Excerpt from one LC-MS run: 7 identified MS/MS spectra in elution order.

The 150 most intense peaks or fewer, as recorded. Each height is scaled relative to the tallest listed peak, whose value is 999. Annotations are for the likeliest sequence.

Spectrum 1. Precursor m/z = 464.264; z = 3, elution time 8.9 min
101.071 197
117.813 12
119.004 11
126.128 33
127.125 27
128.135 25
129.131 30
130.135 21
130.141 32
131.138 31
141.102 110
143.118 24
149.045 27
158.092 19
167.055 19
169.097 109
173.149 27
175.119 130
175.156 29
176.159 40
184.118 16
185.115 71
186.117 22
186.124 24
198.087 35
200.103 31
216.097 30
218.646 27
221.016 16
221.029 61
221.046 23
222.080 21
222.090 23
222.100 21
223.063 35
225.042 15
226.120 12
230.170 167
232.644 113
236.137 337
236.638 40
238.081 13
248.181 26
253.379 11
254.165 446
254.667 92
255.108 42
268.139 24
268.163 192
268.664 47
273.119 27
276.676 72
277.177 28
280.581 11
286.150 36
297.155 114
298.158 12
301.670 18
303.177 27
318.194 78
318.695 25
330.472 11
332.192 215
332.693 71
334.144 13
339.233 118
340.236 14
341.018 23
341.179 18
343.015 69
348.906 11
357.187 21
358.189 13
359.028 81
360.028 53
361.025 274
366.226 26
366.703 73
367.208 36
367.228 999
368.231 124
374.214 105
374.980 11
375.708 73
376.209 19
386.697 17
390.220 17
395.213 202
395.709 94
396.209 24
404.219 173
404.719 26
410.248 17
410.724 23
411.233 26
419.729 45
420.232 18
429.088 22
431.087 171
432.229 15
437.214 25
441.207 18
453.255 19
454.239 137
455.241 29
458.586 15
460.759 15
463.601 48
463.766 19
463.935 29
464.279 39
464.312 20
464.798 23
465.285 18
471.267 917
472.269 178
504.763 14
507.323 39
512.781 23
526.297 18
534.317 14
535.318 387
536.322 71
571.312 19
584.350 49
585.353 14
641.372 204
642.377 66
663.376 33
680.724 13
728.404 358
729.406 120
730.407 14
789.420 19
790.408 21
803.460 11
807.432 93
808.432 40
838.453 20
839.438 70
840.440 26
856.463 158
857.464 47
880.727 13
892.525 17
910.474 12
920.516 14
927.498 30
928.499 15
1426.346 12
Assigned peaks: y1 +R = 175.119, y2 +Q = 303.177, y3 +A = 374.214, y4 +P = 471.267, y4²⁺ = 236.137, y5 +L = 584.350, y6 +G = 641.372, y7 +S = 728.404, y8 +Q = 856.463, y9 +A = 927.498, y10²⁺ +P = 512.781, b1 +(tmt)-H = 367.228, b1²⁺ = 184.118, b2²⁺ +P = 232.644, b3 +A = 535.318, b3²⁺ = 268.163, b4 +Q = 663.376, b4²⁺ = 332.192, b5²⁺ +S = 375.708, b6 +G = 807.432, b6²⁺ = 404.219, b7 +L = 920.516, b7²⁺ = 460.759, y1-NH3 = 158.092, y2-NH3 = 286.150, y3-NH3 = 357.187, y4-H2O = 453.255, y4-NH3 = 454.239, y8-H2O = 838.453, y8-NH3 = 839.438, y8-H2O²⁺ = 419.729, y9-NH3 = 910.474, b5-H2O²⁺ = 366.703, b6-H2O = 789.420, b6-NH3 = 790.408, b6-H2O²⁺ = 395.213, b6-NH3²⁺ = 395.709, a1 = 339.233, a3 = 507.323, a7 = 892.525, parent-NH3³⁺ = 458.586, int. PA-CO = 141.102, int. PA = 169.097, int. QS-H2O = 198.087, int. AQ = 200.103, int. QS = 216.097, int. QSG-H2O = 255.108, int. QSG = 273.119, int. PAQ = 297.155, int. PAQSG = 441.207, imm Q = 101.071, tag ion = 230.170, reporter ion = 126.128, reporter ion = 127.125, reporter ion = 128.135, reporter ion = 129.131, reporter ion = 130.135, reporter ion = 130.141, reporter ion = 131.138, y4²⁺+i = 236.638, b3²⁺+i = 268.664, int. PAQ+i = 298.158, b4²⁺+i = 332.693, a1+i = 340.236, b5-H2O²⁺+i = 367.208, b1+i = 368.231, b5²⁺+i = 376.209, b6-NH3²⁺+i = 396.209, b6²⁺+i = 404.719, y8-H2O²⁺+i = 420.232, y4-NH3+i = 455.241, y4+i = 472.269, b3+i = 536.322, y5+i = 585.353, y6+i = 642.377, y7+i = 729.406, y7+2i = 730.407, b6+i = 808.432, y8-NH3+i = 840.440, y8+i = 857.464, y9+i = 928.499
Proposed sequence: (tmt)-HPAQSGLPAQR 99%
From protein: corrinoid adenosyltransferase (DQK91_18305, A0A6P1ZF57); Location: 174-184; Protein's organism: Oceanidesulfovibrio marinus

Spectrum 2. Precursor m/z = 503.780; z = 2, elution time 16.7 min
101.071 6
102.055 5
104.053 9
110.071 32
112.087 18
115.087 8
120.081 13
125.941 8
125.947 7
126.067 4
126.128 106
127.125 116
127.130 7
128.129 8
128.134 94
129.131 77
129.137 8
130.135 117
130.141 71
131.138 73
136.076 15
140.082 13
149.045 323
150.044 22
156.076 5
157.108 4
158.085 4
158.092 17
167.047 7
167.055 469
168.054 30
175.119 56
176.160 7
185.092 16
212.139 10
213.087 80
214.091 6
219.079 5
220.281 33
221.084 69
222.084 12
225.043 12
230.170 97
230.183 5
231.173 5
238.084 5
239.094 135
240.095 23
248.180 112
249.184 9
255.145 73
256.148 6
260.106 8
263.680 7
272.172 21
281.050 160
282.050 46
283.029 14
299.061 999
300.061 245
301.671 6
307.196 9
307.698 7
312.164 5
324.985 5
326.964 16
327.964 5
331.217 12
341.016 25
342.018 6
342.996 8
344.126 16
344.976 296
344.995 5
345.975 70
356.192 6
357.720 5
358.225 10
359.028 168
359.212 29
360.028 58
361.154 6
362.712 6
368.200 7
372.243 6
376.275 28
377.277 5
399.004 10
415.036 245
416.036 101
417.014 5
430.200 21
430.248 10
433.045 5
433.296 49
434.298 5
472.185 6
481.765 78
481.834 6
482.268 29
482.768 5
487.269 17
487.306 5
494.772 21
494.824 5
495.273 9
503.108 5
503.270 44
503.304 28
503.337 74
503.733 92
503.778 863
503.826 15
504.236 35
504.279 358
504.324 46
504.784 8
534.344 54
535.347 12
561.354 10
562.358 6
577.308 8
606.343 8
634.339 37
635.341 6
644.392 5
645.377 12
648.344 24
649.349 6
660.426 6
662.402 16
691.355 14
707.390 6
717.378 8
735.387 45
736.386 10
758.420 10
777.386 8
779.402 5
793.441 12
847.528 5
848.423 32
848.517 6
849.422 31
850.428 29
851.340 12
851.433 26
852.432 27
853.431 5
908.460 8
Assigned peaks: y1 +R = 175.119, y2 +P = 272.172, y5 +GFT = 577.308, y6 +A = 648.344, b1 +(tmt)-E = 359.212, b2 +A = 430.248, b3 +G = 487.269, b4 +F = 634.339, b5 +T = 735.387, y1-H2O = 157.108, y1-NH3 = 158.092, y2-NH3 = 255.145, y3-NH3 = 356.192, b5-H2O = 717.378, a1 = 331.217, a4 = 606.343, a5 = 707.390, parent-H2O²⁺ = 494.772, parent²⁺ = 503.778, imm E = 102.055, imm R-NH3 = 112.087, imm F = 120.081, tag ion = 230.170, reporter ion = 126.128, reporter ion = 127.125, reporter ion = 127.130, reporter ion = 128.129, reporter ion = 128.134, reporter ion = 129.131, reporter ion = 129.137, reporter ion = 130.135, reporter ion = 130.141, reporter ion = 131.138, tag ion+i = 231.173, y2-NH3+i = 256.148, parent-H2O²⁺+i = 495.273, parent²⁺+i = 504.279, parent²⁺+2i = 504.784, b4+i = 635.341, y6+i = 649.349, b5+i = 736.386
Proposed sequence: (tmt)-EAGFTPR 90%
From protein: Cyclic dehypoxanthine futalosine synthase (mqnC, A0ABX6NMS6); Location: 358-364; Protein's organism: Oceanidesulfovibrio marinus

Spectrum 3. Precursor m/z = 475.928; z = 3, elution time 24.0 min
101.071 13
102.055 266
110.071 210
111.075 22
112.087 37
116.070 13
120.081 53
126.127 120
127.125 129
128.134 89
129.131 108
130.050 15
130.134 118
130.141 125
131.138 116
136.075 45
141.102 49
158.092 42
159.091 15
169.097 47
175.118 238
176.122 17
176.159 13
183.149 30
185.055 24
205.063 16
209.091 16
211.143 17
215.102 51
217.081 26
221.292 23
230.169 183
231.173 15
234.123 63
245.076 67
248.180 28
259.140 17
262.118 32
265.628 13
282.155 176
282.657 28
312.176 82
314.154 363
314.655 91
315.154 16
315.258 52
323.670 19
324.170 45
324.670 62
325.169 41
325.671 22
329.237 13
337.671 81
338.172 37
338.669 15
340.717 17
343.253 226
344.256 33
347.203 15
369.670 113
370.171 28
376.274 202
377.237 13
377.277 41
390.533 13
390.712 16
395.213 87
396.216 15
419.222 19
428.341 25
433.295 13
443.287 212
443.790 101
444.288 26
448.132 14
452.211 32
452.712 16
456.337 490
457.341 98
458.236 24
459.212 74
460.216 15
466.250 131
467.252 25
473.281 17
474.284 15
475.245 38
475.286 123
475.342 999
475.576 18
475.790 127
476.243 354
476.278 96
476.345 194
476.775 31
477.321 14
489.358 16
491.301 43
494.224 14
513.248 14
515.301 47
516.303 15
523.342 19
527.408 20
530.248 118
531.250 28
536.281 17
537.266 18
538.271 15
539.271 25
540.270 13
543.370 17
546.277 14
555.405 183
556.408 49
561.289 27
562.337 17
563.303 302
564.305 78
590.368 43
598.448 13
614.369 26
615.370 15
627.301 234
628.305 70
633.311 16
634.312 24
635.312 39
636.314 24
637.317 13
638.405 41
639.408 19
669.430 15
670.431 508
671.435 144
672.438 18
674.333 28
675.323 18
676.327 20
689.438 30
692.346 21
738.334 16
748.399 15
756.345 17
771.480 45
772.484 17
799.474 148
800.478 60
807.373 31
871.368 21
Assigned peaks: y1 +R = 175.118, y2 +H = 312.176, y3 +M(ox) = 459.212, y4 +A = 530.248, y4²⁺ = 265.628, y5 +P = 627.301, y5²⁺ = 314.154, y6 +E = 756.345, y7 +D = 871.368, b1 +(tmt)-I = 343.253, b2 +L = 456.337, b3 +V = 555.405, b4 +D = 670.431, b5 +E = 799.474, y1-NH3 = 158.092, y3-CH4SO = 395.213, y4-CH4SO = 466.250, y5-CH4SO = 563.303, y5-CH4SO²⁺ = 282.155, y6-CH4SO = 692.346, y6-H2O = 738.334, y6-H2O²⁺ = 369.670, y7-CH4SO = 807.373, a1 = 315.258, a2 = 428.341, a3 = 527.408, a5 = 771.480, int. PA-CO = 141.102, int. PA = 169.097, int. VD = 215.102, int. DE-CO = 217.081, int. DE = 245.076, imm E = 102.055, imm H = 110.071, imm R-NH3 = 112.087, tag ion = 230.169, reporter ion = 126.127, reporter ion = 127.125, reporter ion = 128.134, reporter ion = 129.131, reporter ion = 130.134, reporter ion = 130.141, reporter ion = 131.138, imm H+i = 111.075, y1+i = 176.122, tag ion+i = 231.173, y5-CH4SO²⁺+i = 282.657, y5²⁺+i = 314.655, y5²⁺+2i = 315.154, b1+i = 344.256, y6-H2O²⁺+i = 370.171, y3-CH4SO+i = 396.216, b2+i = 457.341, y3+i = 460.216, y4-CH4SO+i = 467.252, y4+i = 531.250, b3+i = 556.408, y5-CH4SO+i = 564.305, y5+i = 628.305, b4+i = 671.435, b4+2i = 672.438, a5+i = 772.484, b5+i = 800.478
Proposed sequence: (tmt)-ILVDEPAM(ox)HR 99%
From protein: 1,4-alpha-glucan branching enzyme GlgB (glgB, A0ABX6ND94); Location: 515-524; Protein's organism: Oceanidesulfovibrio marinus

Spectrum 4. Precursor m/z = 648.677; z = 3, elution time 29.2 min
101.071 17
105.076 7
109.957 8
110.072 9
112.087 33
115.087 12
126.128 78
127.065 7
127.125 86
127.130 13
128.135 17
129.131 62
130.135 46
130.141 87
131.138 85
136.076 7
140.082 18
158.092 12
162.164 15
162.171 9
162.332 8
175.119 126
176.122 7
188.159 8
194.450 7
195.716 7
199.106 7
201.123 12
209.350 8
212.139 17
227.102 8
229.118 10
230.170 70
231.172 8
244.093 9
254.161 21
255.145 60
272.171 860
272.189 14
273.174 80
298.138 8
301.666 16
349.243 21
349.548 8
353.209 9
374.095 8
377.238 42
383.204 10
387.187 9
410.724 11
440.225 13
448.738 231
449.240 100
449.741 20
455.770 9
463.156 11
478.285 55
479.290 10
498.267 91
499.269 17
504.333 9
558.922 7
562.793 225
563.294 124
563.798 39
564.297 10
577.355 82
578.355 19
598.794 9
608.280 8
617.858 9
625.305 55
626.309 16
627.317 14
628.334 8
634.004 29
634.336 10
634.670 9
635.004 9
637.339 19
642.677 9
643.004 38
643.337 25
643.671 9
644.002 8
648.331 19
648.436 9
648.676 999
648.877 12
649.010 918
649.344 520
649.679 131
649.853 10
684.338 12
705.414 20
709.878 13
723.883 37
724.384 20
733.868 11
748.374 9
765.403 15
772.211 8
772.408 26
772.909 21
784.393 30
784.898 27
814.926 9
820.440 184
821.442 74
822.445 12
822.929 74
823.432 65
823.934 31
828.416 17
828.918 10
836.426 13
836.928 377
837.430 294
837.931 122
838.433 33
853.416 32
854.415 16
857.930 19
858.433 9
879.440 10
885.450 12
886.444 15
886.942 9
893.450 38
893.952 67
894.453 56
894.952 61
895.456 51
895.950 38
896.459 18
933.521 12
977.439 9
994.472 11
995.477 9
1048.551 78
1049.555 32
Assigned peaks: y1 +R = 175.119, y2 +P = 272.171, y4 +PE = 498.267, y7²⁺ +NQR = 448.738, y9²⁺ +LD = 562.793, y11²⁺ +QD = 684.338, y12²⁺ +V = 733.868, y13²⁺ +T = 784.393, b1 +(tmt)-F = 377.238, b2 +T = 478.285, b3 +V = 577.355, b4 +Q = 705.414, b5 +D = 820.440, b6 +L = 933.521, b7 +D = 1048.551, b10²⁺ +NQR = 723.883, b11²⁺ +P = 772.408, b12²⁺ +E = 836.928, b13²⁺ +P = 885.450, y1-NH3 = 158.092, y2-H2O = 254.161, y2-NH3 = 255.145, y3-H2O = 383.204, y5-NH3 = 637.339, y6-NH3 = 765.403, y7-NH3 = 879.440, y7-NH3²⁺ = 440.225, y8-NH3 = 994.472, b12-NH3²⁺ = 828.416, a1 = 349.243, parent-H2O³⁺ = 642.677, parent-NH3³⁺ = 643.004, parent³⁺ = 648.676, int. PE-CO = 199.106, int. TV = 201.123, int. PE = 227.102, int. DL = 229.118, int. QD = 244.093, imm Q = 101.071, imm R-NH3 = 112.087, tag ion = 230.170, reporter ion = 126.128, reporter ion = 127.125, reporter ion = 127.130, reporter ion = 128.135, reporter ion = 129.131, reporter ion = 130.135, reporter ion = 130.141, reporter ion = 131.138, y1+i = 176.122, tag ion+i = 231.172, y2+i = 273.174, y7²⁺+i = 449.240, y7²⁺+2i = 449.741, b2+i = 479.290, y4+i = 499.269, y9²⁺+i = 563.294, y9²⁺+2i = 563.798, y9²⁺+3i = 564.297, b3+i = 578.355, parent-NH3³⁺+i = 643.337, parent-NH3³⁺+2i = 643.671, parent-NH3³⁺+3i = 644.002, parent³⁺+i = 649.010, parent³⁺+2i = 649.344, parent³⁺+3i = 649.679, b10²⁺+i = 724.384, b11²⁺+i = 772.909, y13²⁺+i = 784.898, b5+i = 821.442, b5+2i = 822.445, b12-NH3²⁺+i = 828.918, b12²⁺+i = 837.430, b12²⁺+2i = 837.931, b12²⁺+3i = 838.433, y8-NH3+i = 995.477, b7+i = 1049.555
Proposed sequence: (tmt)-FTVQDLDNQRPEPR 99%

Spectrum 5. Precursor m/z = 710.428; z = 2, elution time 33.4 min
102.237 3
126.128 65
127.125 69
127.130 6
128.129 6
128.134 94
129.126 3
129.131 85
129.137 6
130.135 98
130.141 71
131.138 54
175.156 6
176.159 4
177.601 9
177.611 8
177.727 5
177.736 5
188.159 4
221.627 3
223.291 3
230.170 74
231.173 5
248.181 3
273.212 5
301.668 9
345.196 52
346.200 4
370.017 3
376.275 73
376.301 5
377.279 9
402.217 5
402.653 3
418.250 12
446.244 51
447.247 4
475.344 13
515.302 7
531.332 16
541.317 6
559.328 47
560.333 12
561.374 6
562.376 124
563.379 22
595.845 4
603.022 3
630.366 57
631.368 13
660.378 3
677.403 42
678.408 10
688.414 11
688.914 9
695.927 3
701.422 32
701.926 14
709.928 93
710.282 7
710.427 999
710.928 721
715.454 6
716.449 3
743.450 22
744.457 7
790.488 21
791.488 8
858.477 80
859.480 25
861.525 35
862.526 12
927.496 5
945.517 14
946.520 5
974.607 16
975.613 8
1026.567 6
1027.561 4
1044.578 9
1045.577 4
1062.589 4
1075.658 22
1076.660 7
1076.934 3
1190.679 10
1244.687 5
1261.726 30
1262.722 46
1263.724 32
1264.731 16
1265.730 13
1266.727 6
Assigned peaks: y1 +K(tmt) = 376.275, y2 +V = 475.344, y3 +S = 562.376, y4 +D = 677.403, y5 +I = 790.488, y6 +A = 861.525, y7 +I = 974.607, y8 +T = 1075.658, b1 +(tmt)-D = 345.196, b2 +T = 446.244, b3 +I = 559.328, b4 +A = 630.366, b5 +I = 743.450, b6 +D = 858.477, b7 +S = 945.517, b8 +V = 1044.578, y4-NH3 = 660.378, b3-H2O = 541.317, b7-H2O = 927.496, b8-H2O = 1026.567, a2 = 418.250, a3 = 531.332, a5 = 715.454, parent-H2O²⁺ = 701.422, parent²⁺ = 710.427, tag ion = 230.170, reporter ion = 126.128, reporter ion = 127.125, reporter ion = 127.130, reporter ion = 128.129, reporter ion = 128.134, reporter ion = 129.126, reporter ion = 129.131, reporter ion = 129.137, reporter ion = 130.135, reporter ion = 130.141, reporter ion = 131.138, tag ion+i = 231.173, b1+i = 346.200, y1+i = 377.279, b2+i = 447.247, b3+i = 560.333, y3+i = 563.379, b4+i = 631.368, y4+i = 678.408, parent-H2O²⁺+i = 701.926, parent²⁺+i = 710.928, b5+i = 744.457, y5+i = 791.488, b6+i = 859.480, y6+i = 862.526, b7+i = 946.520, y7+i = 975.613, b8+i = 1045.577, y8+i = 1076.660
Proposed sequence: (tmt)-DTIAIDSVK(tmt) 99%

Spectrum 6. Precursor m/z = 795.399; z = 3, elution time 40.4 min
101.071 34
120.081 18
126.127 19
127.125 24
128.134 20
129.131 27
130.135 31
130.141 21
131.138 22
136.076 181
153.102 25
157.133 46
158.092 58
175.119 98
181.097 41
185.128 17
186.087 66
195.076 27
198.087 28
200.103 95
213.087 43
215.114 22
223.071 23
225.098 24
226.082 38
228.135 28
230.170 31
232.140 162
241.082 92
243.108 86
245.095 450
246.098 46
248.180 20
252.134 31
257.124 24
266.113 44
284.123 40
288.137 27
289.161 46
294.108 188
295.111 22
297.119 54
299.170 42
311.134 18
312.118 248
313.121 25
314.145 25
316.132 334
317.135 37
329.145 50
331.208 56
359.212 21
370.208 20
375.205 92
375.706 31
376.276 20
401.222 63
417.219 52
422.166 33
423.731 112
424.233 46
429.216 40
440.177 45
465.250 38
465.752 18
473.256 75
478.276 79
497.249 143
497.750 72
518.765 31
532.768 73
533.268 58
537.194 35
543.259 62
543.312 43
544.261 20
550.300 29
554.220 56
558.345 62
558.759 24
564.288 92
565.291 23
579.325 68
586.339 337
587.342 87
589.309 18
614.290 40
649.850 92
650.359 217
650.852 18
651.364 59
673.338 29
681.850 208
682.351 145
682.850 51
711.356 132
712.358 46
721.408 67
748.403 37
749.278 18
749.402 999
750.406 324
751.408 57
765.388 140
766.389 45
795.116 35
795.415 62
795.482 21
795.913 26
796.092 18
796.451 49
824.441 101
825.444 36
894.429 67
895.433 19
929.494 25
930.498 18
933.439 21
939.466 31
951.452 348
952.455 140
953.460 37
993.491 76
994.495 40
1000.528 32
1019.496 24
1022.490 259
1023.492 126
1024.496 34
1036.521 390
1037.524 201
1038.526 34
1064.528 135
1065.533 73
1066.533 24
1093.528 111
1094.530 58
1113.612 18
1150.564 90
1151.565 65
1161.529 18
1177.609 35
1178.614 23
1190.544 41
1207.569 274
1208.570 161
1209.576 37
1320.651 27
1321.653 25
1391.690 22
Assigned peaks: y1 +R = 175.119, y2 +G = 232.140, y3 +V = 331.208, y4 +F = 478.276, y5 +T = 579.325, y6 +A = 650.359, y7 +D = 765.388, y8 +E = 894.429, y9 +G = 951.452, y10 +A = 1022.490, y11 +A = 1093.528, y12 +N = 1207.569, y13 +I = 1320.651, y14 +A = 1391.690, b1 +(tmt)-E = 359.212, b2 +N = 473.256, b3 +I = 586.339, b4 +Y = 749.402, b6 +PM(ox) = 993.491, b7 +A = 1064.528, b8 +I = 1177.609, y1-NH3 = 158.092, y2-NH3 = 215.114, y9-H2O = 933.439, y12-NH3 = 1190.544, b6-CH4SO = 929.494, b7-CH4SO = 1000.528, b8-CH4SO = 1113.612, a3 = 558.345, a4 = 721.408, int. AI-CO = 157.133, int. AI = 185.128, int. NA = 186.087, int. AAG = 200.103, int. NI = 228.135, int. PM(ox) = 245.095, int. NAA = 257.124, int. AIN = 299.170, int. NAAG = 314.145, int. PM(ox)A = 316.132, int. AAGE = 329.145, int. AINA = 370.208, int. PM(ox)AI = 429.216, int. PM(ox)AIN = 543.259, imm F = 120.081, imm Y = 136.076, tag ion = 230.170, reporter ion = 126.127, reporter ion = 127.125, reporter ion = 128.134, reporter ion = 129.131, reporter ion = 130.135, reporter ion = 130.141, reporter ion = 131.138, int. PM(ox)+i = 246.098, int. PM(ox)A+i = 317.135, int. PM(ox)AIN+i = 544.261, b3+i = 587.342, y6+i = 651.364, b4+i = 750.406, b4+2i = 751.408, y7+i = 766.389, y8+i = 895.433, b6-CH4SO+i = 930.498, y9+i = 952.455, y9+2i = 953.460, b6+i = 994.495, y10+i = 1023.492, y10+2i = 1024.496, b7+i = 1065.533, b7+2i = 1066.533, y11+i = 1094.530, b8+i = 1178.614, y12+i = 1208.570, y12+2i = 1209.576, y13+i = 1321.653
Proposed sequence: (tmt)-ENIYPM(ox)AINAAGEDATFVGR 99%
From protein: Aspartate-semialdehyde dehydrogenase (asd, A0A6P1ZPW2); Location: 279-298; Protein's organism: Oceanidesulfovibrio marinus

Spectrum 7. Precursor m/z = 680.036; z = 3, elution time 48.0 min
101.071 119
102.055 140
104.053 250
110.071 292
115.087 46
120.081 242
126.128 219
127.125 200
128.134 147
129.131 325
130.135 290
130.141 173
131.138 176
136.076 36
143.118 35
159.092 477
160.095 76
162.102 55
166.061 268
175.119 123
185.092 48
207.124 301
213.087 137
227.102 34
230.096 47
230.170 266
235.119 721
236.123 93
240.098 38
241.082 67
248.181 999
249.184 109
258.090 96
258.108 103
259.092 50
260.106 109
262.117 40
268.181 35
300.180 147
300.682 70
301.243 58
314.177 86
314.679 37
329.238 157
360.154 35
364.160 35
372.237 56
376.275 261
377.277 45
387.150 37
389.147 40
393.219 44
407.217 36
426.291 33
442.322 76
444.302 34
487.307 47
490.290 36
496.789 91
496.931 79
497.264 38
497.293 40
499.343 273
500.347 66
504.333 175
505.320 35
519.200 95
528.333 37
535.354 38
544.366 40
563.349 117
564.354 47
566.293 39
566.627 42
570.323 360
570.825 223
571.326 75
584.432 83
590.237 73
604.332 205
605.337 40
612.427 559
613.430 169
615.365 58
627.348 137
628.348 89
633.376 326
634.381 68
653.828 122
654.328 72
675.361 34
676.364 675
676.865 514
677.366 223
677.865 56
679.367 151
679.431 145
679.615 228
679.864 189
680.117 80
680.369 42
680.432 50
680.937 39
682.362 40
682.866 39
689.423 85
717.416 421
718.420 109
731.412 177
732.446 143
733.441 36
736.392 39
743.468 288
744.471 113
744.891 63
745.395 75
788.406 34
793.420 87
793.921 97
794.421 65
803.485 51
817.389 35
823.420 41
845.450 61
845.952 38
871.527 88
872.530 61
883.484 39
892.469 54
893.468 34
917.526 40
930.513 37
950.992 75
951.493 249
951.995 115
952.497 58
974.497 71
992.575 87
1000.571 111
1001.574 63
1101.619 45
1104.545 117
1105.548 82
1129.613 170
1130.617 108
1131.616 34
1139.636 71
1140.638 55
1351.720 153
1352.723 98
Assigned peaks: y1 +K(tmt) = 376.275, y2 +Q = 504.333, y3 +E = 633.376, y4 +V = 732.446, y5 +A = 803.485, y6 +N = 917.526, b2 +(tmt)-TL = 444.302, b3 +C(cam) = 604.332, b4 +I = 717.416, b6 +PC(cam) = 974.497, y2-NH3 = 487.307, y3-H2O = 615.365, b2-H2O = 426.291, a4 = 689.423, imm Q = 101.071, imm E = 102.055, imm F = 120.081, tag ion = 230.170, reporter ion = 126.128, reporter ion = 127.125, reporter ion = 128.134, reporter ion = 129.131, reporter ion = 130.135, reporter ion = 130.141, reporter ion = 131.138, y1+i = 377.277, b3+i = 605.337, y3+i = 634.381, b4+i = 718.420
Proposed sequence: (tmt)-TLC(cam)IPC(cam)FNAVEQK(tmt) 99%
From protein: Formylmethanofuran dehydrogenase (DQK91_11175, A0A6P1ZH80); Location: 190-202; Protein's organism: Oceanidesulfovibrio marinus

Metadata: The sample was prepared from Oceanidesulfovibrio marinus. The proteins had been digested by trypsin. How were the spectra acquired? On Q Exactive Plus, using HCD.